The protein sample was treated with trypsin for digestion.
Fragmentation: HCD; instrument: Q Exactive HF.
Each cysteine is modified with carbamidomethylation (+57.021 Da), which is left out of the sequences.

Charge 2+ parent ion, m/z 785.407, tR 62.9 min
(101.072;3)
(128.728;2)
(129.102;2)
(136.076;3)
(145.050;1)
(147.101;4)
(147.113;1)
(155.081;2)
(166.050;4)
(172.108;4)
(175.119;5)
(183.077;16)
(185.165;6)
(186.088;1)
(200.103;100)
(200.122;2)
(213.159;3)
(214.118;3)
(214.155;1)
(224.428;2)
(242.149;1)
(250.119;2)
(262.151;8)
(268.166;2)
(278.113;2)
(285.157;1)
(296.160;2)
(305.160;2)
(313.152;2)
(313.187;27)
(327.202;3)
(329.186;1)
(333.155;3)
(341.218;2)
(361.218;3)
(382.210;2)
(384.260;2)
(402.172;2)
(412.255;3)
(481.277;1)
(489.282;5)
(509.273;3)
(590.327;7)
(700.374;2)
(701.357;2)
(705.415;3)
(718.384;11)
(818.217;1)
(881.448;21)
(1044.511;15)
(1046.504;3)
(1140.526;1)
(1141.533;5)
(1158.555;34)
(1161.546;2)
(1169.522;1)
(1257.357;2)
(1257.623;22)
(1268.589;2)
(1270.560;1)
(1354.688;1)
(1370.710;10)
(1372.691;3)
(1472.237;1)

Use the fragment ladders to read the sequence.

Precursor neutral mass is 1568.799 Da (m/z 785.407, charge state 2+).

y series from the C-terminal end, starting value H2O + H+ (19.018):
y1 175.119: +156.101 = R
y2 262.151: +87.032 = S
y3 361.218: +99.067 = V
y4 489.282: +128.064 = Q
y5 590.327: +101.045 = T
y6 718.384: +128.057 = Q
y7 881.448: +163.064 = Y
y8 1044.511: +163.063 = Y
y9 1158.555: +114.044 = N
y10 1257.623: +99.068 = V
y11 1370.710: +113.087 = L/I
Subtract the last y ion from the whole peptide (MH+): 199.10 = a mass that would fit A + Q

b series, N-terminal residue first, counted from a proton (1.007):
b2 200.103: +199.096 = a mass that would fit A + Q
b3 313.187: +113.084 = L/I
b4 412.255: +99.068 = V

Sequence with mass gaps: (199.096 Da)LVNYYQTQVSR. L = Leu or Ile.

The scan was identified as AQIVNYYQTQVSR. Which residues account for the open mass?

AQ accounts for the 199.096 gap (calc. 199.096).
Total: 1568.795 Da calculated, 1568.799 Da from the precursor.

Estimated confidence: 99%
Annotation: 200.103 b2, 1158.555 y9, 313.187 b3, 1257.623 y10, 881.448 y7, 183.077 b2-NH3, 1044.511 y8, 718.384 y6, 1370.710 y11, 262.151 y2, 590.327 y5, 185.165 int. IV-CO, 1141.533 y9-NH3, 175.119 y1, 489.282 y4, 172.108 a2, 412.255 b4, 361.218 y3, 213.159 int. IV, 214.118 int. VN, 327.202 int. IVN, 136.076 imm(Y), 101.072 imm(Q), 509.273 b5-NH3, 384.260 a4, 296.160 b3-NH3, 701.357 y6-NH3, 700.374 y6-H2O, 341.218 int. QIV, 250.119 int. NY-CO, 278.113 int. NY, 214.155 int. QI-CO, 242.149 int. QI